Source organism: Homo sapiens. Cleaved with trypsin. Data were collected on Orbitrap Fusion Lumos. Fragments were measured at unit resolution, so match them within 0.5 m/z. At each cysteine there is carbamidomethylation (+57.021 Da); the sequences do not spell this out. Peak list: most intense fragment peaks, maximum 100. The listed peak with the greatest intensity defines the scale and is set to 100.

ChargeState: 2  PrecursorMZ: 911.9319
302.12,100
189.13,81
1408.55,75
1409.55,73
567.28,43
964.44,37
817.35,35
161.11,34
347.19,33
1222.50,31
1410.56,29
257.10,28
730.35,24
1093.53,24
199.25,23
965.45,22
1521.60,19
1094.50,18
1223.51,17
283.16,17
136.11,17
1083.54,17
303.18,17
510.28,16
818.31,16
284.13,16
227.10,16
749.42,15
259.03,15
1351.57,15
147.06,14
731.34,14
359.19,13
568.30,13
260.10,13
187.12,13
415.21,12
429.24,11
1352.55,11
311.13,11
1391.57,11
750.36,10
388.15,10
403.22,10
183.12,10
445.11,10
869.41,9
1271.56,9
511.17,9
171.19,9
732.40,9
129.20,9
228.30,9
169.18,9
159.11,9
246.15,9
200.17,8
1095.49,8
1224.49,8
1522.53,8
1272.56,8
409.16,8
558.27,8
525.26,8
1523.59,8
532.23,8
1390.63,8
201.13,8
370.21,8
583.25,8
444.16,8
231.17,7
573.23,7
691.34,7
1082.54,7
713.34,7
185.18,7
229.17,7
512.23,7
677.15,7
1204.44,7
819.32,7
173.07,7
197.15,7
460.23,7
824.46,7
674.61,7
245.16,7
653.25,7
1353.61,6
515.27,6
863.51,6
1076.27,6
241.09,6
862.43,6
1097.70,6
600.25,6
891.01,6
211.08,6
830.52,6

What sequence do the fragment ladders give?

Taking the precursor at m/z 911.9319 with its charge of 2+, we get a neutral mass of 1821.849 Da.

y ions read from the C-terminal end; the starting point is water plus a proton (19.018):
y1 147.06: +128.04 = K/Q
y3 347.19: +200.13 = tentatively A + E, or L/I + S, or T + V, order unknown
y4 510.28: +163.09 = Y
y5 567.28: +57.00 = G
y7 817.35: +250.07 = tentatively H + L/I, or S + Y, order unknown
y8 964.44: +147.09 = F
y9 1093.53: +129.09 = E
y10 1222.50: +128.97 = E
y11 1351.57: +129.07 = E
y12 1408.55: +56.98 = G
y13 1521.60: +113.05 = L/I
Gap from the last y ion to MH+: 301.26 = tentatively D + W, order unknown

b series, N-terminal residue first, counted from a proton (1.007):
b2 189.13: +188.12 = tentatively G + M, or S + T, order unknown
b3 302.12: +112.99 = L/I
b4 415.21: +113.09 = L/I

From these steps alone: {188.12}LLGEEEF{250.07}GY{200.13}(K/Q). L is written for L/I.

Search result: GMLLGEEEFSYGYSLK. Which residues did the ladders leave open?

188.12 = GM (calculated 188.062)
250.07 = SY (calculated 250.095)
200.13 = SL (calculated 200.116)
The whole peptide comes to 1821.850 Da, against 1821.849 measured.

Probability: 99%
Fragment assignments: {"y1+ +K": 147.06, "y3+ +SL": 347.19, "y4+ +Y": 510.28, "y5+ +G": 567.28, "y7+ +SY": 817.35, "y8+ +F": 964.44, "y9+ +E": 1093.53, "y10+ +E": 1222.50, "y11+ +E": 1351.57, "y12+ +G": 1408.55, "y13+ +L": 1521.60, "b2+ +GM": 189.13, "b3+ +L": 302.12, "b4+ +L": 415.21, "y6-NH3+": 713.34, "y10-H2O+": 1204.44, "y12-H2O+": 1390.63, "y12-NH3+": 1391.57, "b6-H2O+": 583.25, "a2+": 161.11, "a5+": 444.16, "a6+": 573.23, "y6+ or b7+": 730.35, "Imm-Y": 136.11, "y5+ M+1": 568.30, "y7+ M+1": 818.31, "y8+ M+1": 965.45, "y9+ M+1": 1094.50, "y10+ M+1": 1223.51, "y11+ M+1": 1352.55, "y12+ M+1": 1409.55, "y13+ M+1": 1522.53}